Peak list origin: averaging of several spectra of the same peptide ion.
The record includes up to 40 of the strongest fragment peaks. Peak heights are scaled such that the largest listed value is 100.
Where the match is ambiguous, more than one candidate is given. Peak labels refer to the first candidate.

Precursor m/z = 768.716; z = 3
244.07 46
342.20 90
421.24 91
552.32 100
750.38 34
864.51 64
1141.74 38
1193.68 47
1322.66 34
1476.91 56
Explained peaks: 864.51 = y_7 | 1193.68 = y_11 | 1322.66 = y_12 +E | 1476.91 = y_14 +GP | 421.24 = b_4 | 552.32 = b_5 +M
Top hit: Q(-17.03)VLPMLYGPEGSANEVLQGYR
Assignment confidence: 90%
Not ruled out: n/a
Modified residues: cyclisation to pyroglutamate on Q1
Molecular formula: C103H158N26O32S
Monoisotopic mass: 2303.1256 Da

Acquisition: The sample comes from Escherichia coli. Spectra were acquired by HCD fragmentation. Fragment m/z values are accurate only to about 0.5.